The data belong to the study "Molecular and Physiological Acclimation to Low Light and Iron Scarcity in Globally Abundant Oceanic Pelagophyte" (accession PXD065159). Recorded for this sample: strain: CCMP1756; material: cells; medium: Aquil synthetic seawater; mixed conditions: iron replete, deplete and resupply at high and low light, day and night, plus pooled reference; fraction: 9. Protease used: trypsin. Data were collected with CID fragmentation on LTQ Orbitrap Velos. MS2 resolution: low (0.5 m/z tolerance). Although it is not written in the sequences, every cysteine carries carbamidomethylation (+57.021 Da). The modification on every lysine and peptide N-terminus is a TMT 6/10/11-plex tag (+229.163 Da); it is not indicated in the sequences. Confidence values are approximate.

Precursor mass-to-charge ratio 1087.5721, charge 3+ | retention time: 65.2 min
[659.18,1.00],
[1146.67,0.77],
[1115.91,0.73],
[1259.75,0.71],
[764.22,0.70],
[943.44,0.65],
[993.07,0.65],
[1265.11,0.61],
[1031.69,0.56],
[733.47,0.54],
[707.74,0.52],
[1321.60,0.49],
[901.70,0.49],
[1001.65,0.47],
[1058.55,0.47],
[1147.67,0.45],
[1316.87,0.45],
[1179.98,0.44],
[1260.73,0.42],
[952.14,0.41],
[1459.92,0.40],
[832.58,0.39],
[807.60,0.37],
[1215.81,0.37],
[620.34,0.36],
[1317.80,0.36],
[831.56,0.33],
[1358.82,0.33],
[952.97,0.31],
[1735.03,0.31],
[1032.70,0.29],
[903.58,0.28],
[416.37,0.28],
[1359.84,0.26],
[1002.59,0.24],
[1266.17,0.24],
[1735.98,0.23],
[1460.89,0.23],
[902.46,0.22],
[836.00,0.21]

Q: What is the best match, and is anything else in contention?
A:
* EKDQWGNPISGMTVIDQAVITSEQR | 99%

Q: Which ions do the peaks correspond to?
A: 620.34 y(5), 733.47 y(6), 832.58 y(7), 903.58 y(8), 1031.69 y(9), 1146.67 y(10), 1259.75 y(11), 1358.82 y(12), 1459.92 y(13), 1735.03 y(16), 1215.81 y(22)++, 831.56 b(3), 416.37 b(3)++, 1316.87 b(7), 659.18 b(7)++, 707.74 b(8)++, 764.22 b(9)++, 807.60 b(10)++, 836.00 b(11)++, 901.70 b(12)++, 952.14 b(13)++, 1001.65 b(14)++, 1115.91 b(16)++, 1179.98 b(17)++, 1265.11 b(19)++, 1321.60 b(20)++, 1058.55 y(20)++ or b(15)++, 1032.70 y(9) 13C, 1147.67 y(10) 13C, 1260.73 y(11) 13C, 1317.80 b(7) 13C, 1359.84 y(12) 13C, 1460.89 y(13) 13C, 1735.98 y(16) 13C